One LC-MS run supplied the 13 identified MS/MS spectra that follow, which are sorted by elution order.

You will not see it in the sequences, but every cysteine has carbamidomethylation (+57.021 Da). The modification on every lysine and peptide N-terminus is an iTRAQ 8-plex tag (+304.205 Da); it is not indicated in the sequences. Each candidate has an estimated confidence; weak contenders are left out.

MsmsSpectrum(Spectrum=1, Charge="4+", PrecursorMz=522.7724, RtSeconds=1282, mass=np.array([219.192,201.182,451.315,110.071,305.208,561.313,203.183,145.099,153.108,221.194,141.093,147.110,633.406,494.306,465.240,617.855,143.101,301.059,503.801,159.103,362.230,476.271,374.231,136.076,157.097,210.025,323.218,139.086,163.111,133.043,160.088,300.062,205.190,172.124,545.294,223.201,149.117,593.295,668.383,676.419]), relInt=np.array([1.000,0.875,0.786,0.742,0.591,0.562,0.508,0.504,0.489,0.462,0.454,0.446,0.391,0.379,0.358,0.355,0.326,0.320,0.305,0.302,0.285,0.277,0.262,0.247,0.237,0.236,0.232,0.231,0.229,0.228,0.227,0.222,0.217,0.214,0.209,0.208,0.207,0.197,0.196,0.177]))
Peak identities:
m/z 503.80: y6++
m/z 561.31: y7++
m/z 617.86: y8++
m/z 668.38: y9++
m/z 465.24: b1
m/z 593.30: b2
m/z 133.04: immonium C(cam)
Likeliest peptide: CQCTLDSTNKPR (very likely)

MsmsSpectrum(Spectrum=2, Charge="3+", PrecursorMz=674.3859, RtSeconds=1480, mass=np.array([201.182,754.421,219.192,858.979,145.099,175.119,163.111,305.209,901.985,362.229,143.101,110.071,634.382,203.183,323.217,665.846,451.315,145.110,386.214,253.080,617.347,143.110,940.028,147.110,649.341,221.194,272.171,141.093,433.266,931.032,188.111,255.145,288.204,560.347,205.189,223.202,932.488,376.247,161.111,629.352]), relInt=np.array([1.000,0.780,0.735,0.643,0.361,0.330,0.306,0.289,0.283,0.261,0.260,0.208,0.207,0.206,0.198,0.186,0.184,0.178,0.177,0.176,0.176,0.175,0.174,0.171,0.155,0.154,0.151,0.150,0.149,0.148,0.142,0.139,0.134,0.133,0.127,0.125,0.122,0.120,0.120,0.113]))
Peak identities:
m/z 175.12: y1
m/z 272.17: y2
m/z 754.42: y8
m/z 362.23: b1
m/z 433.27: b2
m/z 649.34: b4
m/z 634.38: b7++
m/z 255.15: y2-NH3
m/z 305.21: whole tag
Likeliest peptide: GASEVSKPAGASVPR (very likely)

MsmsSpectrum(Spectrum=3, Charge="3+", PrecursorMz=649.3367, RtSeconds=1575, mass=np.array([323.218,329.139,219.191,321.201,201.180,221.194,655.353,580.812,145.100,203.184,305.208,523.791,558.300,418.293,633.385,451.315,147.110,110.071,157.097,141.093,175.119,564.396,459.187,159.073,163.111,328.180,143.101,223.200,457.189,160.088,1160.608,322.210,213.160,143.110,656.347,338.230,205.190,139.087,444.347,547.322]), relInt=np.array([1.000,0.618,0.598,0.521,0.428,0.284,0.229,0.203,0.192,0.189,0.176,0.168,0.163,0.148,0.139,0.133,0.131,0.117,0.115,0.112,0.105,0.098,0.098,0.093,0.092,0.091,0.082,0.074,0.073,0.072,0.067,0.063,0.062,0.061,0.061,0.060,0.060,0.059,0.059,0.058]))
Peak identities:
m/z 175.12: y1
m/z 558.30: y5
m/z 655.35: y6
m/z 328.18: y6++
m/z 523.79: b6++
m/z 580.81: b7++
Likeliest peptide: RIVEEDNMPPTGQR (very likely)

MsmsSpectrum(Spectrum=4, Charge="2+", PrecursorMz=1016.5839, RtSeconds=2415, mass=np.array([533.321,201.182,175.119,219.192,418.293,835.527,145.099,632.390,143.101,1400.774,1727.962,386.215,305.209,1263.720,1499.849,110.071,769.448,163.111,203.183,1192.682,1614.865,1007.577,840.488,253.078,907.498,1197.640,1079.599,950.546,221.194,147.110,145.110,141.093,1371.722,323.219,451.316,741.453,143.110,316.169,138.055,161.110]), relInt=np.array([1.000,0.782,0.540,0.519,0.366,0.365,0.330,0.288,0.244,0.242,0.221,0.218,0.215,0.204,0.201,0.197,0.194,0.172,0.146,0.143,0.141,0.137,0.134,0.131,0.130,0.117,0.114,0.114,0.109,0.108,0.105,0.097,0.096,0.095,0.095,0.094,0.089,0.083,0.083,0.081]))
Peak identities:
m/z 175.12: y1
m/z 835.53: y4
m/z 950.55: y5
m/z 1079.60: y6
m/z 1192.68: y7
m/z 1263.72: y8
m/z 1400.77: y9
m/z 1499.85: y10
m/z 1614.87: y11
m/z 418.29: b1
m/z 533.32: b2
m/z 632.39: b3
m/z 769.45: b4
m/z 840.49: b5
m/z 1197.64: b8
m/z 741.45: a4
m/z 1007.58: precursor-H2O++
m/z 110.07: immonium H
m/z 305.21: whole tag
Likeliest peptide: LDVHAIEDLKDR (near certain)

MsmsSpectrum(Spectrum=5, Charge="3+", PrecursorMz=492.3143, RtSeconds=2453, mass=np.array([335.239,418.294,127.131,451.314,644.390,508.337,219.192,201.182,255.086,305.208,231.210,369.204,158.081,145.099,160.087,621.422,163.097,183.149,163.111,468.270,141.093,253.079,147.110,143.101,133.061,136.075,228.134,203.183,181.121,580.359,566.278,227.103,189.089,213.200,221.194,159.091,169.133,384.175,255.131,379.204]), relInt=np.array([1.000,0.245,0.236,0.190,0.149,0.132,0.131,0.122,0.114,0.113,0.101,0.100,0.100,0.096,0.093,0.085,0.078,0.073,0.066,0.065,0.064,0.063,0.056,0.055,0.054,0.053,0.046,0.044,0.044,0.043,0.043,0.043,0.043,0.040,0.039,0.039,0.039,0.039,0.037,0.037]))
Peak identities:
m/z 451.31: y1
m/z 508.34: y2
m/z 621.42: y3
m/z 418.29: b1
m/z 644.39: b3
Likeliest peptide: IPEPILGK (very likely)

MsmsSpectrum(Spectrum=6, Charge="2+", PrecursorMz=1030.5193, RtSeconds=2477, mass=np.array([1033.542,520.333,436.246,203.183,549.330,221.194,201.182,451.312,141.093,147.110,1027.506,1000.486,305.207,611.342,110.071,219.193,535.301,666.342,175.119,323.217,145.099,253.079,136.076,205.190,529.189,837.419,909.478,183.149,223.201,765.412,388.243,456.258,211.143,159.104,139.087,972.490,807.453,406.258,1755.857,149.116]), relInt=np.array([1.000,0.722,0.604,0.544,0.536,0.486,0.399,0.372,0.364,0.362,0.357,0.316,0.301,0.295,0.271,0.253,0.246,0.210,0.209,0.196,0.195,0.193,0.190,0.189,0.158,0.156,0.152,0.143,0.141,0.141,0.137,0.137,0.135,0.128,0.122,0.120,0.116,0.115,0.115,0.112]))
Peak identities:
m/z 175.12: y1
m/z 456.26: y4
m/z 807.45: y7
m/z 1033.54: y9
m/z 406.26: b1
m/z 535.30: b2
m/z 666.34: b3
m/z 765.41: b4
m/z 1027.51: b6
m/z 110.07: immonium H
Likeliest peptide: TEMVFDPELHTPSPR (near certain)

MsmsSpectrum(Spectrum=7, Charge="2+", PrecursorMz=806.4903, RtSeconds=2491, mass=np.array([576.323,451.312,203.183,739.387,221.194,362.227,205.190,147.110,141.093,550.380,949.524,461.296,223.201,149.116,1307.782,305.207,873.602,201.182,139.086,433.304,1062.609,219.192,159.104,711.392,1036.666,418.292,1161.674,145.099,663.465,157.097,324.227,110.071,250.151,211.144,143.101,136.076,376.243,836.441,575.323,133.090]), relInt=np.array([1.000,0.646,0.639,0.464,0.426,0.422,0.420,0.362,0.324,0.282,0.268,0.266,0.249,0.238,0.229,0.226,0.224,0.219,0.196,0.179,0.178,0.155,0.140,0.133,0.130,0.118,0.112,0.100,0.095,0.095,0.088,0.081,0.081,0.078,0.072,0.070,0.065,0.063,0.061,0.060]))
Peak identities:
m/z 451.31: y1
m/z 550.38: y2
m/z 663.47: y3
m/z 873.60: y5
m/z 1036.67: y6
m/z 362.23: b1
m/z 461.30: b2
m/z 576.32: b3
m/z 739.39: b4
m/z 836.44: b5
m/z 949.52: b6
m/z 1062.61: b7
m/z 1161.67: b8
m/z 433.30: a2
m/z 711.39: a4
m/z 211.14: internal PL
m/z 324.23: internal PLI
m/z 136.08: immonium Y
Likeliest peptide: GVDYPLIVK (very likely)

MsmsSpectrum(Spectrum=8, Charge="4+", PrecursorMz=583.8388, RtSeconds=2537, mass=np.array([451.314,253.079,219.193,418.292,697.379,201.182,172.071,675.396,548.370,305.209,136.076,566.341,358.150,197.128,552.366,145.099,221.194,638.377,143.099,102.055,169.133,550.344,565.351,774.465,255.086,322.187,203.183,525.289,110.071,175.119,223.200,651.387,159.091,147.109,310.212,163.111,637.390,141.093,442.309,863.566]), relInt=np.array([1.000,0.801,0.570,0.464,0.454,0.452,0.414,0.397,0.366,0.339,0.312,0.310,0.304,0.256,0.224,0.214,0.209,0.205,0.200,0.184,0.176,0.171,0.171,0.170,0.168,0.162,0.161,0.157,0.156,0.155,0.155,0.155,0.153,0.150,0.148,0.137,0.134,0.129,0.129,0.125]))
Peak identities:
m/z 451.31: y1
m/z 442.31: y2++
m/z 550.34: y4++
m/z 651.39: y6++
m/z 418.29: b1
m/z 675.40: b4
m/z 774.47: b5
m/z 102.06: immonium E
m/z 305.21: whole tag
Likeliest peptide: LAEGVEQAMTDKK (near certain)

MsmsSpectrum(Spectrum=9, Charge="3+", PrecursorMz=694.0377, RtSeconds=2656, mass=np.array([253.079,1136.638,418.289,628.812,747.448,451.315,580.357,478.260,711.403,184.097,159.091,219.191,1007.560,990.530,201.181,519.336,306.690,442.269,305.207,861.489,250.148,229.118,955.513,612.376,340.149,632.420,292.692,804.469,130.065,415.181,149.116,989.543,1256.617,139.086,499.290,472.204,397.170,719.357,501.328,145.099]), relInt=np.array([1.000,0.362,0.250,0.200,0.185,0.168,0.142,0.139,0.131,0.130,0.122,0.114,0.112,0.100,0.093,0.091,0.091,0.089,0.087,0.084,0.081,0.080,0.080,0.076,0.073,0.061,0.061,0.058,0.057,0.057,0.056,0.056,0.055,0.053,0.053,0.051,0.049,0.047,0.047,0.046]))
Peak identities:
m/z 451.32: y1
m/z 580.36: y2
m/z 711.40: y3
m/z 442.27: b1
m/z 499.29: b2
m/z 250.15: b2++
m/z 612.38: b3
m/z 306.69: b3++
m/z 955.51: b6
m/z 478.26: b6++
m/z 1256.62: b8
m/z 628.81: b8++
m/z 159.09: immonium W
Likeliest peptide: HGIVEDWDLMEK (near certain)

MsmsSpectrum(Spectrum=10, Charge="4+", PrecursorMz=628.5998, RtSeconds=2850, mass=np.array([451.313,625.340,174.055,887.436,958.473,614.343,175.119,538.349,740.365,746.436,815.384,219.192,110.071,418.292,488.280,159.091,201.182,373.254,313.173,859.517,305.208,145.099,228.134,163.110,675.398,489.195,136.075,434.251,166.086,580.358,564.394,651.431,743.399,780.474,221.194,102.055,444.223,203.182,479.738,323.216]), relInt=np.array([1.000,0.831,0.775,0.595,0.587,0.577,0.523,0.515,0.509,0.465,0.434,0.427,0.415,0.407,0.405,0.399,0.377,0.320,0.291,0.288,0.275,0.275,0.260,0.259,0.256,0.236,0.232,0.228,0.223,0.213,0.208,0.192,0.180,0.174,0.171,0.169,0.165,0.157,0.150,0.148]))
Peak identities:
m/z 451.31: y1
m/z 538.35: y2
m/z 651.43: y3
m/z 780.47: y4
m/z 418.29: b1
m/z 675.40: b4
m/z 746.44: b5
m/z 859.52: b6
m/z 625.34: y10-H2O++
m/z 102.06: immonium E
Likeliest peptide: IAADALQSVASSGNAAEISK (very likely)

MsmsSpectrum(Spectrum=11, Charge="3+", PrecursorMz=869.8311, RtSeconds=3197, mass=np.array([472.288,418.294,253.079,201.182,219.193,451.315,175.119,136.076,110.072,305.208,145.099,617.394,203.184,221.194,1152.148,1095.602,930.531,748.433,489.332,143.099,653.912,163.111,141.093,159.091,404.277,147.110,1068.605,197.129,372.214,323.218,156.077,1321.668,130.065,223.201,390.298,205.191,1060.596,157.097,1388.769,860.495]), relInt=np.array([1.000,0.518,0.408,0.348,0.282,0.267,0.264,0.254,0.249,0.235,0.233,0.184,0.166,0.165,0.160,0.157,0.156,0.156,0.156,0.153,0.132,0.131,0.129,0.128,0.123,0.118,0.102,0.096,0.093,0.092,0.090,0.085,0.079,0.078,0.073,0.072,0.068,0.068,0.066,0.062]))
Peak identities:
m/z 175.12: y1
m/z 472.29: y4
m/z 372.21: y6++
m/z 930.53: y16++
m/z 1095.60: y19++
m/z 418.29: b1
m/z 489.33: b2
m/z 617.39: b3
m/z 748.43: b4
m/z 1068.61: b16++
m/z 1321.67: y11-NH3
m/z 390.30: a1
m/z 197.13: internal PV
m/z 110.07: immonium H
Likeliest peptide: LAQMPVVLIPVHFDRDPVTR (very likely)

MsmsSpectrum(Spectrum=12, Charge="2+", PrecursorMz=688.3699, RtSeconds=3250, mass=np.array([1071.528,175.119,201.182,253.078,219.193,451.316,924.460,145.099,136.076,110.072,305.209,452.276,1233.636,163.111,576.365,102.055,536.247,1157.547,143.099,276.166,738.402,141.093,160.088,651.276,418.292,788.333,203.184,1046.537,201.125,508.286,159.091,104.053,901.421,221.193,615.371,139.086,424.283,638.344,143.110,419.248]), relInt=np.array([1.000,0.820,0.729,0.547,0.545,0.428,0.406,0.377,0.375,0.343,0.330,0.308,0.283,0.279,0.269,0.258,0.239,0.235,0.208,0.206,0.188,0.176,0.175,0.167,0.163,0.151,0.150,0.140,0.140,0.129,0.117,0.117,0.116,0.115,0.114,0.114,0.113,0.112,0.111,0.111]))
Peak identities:
m/z 175.12: y1
m/z 508.29: y4
m/z 738.40: y6
m/z 924.46: y8
m/z 452.28: b1
m/z 638.34: b3
m/z 424.28: a1
m/z 102.06: immonium E
m/z 104.05: immonium M
Likeliest peptide: FGEVMSFVR (very likely)

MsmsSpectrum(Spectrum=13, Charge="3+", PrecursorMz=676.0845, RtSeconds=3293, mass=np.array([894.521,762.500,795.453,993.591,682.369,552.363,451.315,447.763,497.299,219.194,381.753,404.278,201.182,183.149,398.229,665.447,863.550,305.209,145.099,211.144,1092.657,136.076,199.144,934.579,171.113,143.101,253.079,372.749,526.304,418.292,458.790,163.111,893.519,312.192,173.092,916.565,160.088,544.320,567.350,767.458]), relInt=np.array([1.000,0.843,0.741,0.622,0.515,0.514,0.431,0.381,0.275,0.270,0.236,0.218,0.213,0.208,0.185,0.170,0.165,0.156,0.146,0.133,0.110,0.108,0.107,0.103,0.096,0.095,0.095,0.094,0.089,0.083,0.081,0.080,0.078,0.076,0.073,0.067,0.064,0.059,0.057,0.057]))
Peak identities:
m/z 451.32: y1
m/z 552.36: y2
m/z 665.45: y3
m/z 762.50: y4
m/z 381.75: y4++
m/z 863.55: y5
m/z 934.58: y6
m/z 404.28: b1
m/z 567.35: b2
m/z 682.37: b3
m/z 795.45: b4
m/z 894.52: b5
m/z 993.59: b6
m/z 1092.66: b7
m/z 372.75: y4-H2O++
m/z 916.57: y6-H2O
m/z 458.79: y6-H2O++
m/z 767.46: a4
m/z 171.11: internal VA
m/z 173.09: internal AT
m/z 183.15: internal PL-CO
m/z 199.14: internal VV
m/z 211.14: internal PL
m/z 312.19: internal TPL
m/z 136.08: immonium Y
m/z 305.21: whole tag
Likeliest peptide: VYDLVVVATPLTK (near certain)

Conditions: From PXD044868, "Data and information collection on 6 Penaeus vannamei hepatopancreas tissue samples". The sample was prepared from Penaeus vannamei. Enzyme used for proteolysis: trypsin. The data come from Q Exactive HF.